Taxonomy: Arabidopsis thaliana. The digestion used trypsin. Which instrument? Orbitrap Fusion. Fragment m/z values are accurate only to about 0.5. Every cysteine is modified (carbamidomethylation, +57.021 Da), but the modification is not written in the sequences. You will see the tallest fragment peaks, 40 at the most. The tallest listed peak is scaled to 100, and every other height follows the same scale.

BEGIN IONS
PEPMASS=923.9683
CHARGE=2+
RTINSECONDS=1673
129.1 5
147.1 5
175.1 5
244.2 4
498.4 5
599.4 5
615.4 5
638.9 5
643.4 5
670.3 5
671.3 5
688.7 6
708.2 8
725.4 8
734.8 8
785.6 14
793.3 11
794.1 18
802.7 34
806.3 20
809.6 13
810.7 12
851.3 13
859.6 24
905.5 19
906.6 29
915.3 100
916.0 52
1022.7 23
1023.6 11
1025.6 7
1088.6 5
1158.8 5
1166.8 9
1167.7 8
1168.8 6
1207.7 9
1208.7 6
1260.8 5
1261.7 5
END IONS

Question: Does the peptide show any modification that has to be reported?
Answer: None to report.

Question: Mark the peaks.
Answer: 129.1 y1-H2O+, 147.1 y1+, 244.2 b2+, 498.4 y4+, 599.4 y5+, 670.3 b6-H2O+, 671.3 b6-NH3+, 688.7 y12++, 785.6 b14-H2O++, 802.7 y14++, 905.5 b8-NH3+, 915.3 precursor-H2O++, 1022.7 y9+, 1023.6 y9+ M+1, 1260.8 y11+, 1261.7 y11+ M+1

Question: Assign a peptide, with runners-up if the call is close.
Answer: QDVEDTHPNVLTHTIK (firm)

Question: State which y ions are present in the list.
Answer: y1, y4, y5, y9, y11, y12 and y14.

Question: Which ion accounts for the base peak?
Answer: m/z 915.3 corresponds to precursor-H2O++, i.e. the whole peptide after loss of water.

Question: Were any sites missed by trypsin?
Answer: Zero.

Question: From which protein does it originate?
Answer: Suppressor of mec-8 and unc-52 protein homolog 1 (SMU1, Q8W117), residues 194 to 209; number of other genes with the same peptide: 2.